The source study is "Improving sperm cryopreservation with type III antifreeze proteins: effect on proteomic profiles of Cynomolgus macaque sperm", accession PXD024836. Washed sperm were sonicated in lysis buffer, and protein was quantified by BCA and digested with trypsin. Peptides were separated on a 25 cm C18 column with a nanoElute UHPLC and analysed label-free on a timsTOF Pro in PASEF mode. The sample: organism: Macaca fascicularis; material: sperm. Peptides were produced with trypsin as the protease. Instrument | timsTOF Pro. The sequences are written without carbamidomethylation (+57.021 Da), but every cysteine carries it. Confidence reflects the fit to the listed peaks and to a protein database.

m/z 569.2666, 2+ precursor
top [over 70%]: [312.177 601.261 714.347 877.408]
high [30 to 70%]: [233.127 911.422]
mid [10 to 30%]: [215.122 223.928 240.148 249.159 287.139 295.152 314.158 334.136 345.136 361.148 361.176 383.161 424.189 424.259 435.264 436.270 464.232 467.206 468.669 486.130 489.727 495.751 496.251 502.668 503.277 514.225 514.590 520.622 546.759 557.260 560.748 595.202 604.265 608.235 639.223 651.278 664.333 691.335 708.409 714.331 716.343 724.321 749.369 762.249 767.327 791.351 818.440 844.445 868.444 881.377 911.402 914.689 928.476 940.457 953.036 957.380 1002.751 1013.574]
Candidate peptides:
* M[Oxidation]LYLSSDHR, probability 0.99
Elemental formula: C48H76N14O16S
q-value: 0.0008
Observed mass: 1136.519 Da
Order not fixed by the main ion series: S6-D7, H8-R9
Explained peaks: y2 (312.177) | y4 (514.225) | y5 (601.261) | y6 (714.347) | y7 (877.408) | y8++ (495.751) | b3 (424.189) | y2-NH3 (295.152) | a2 (233.127) | precursor-NH3++ (560.748)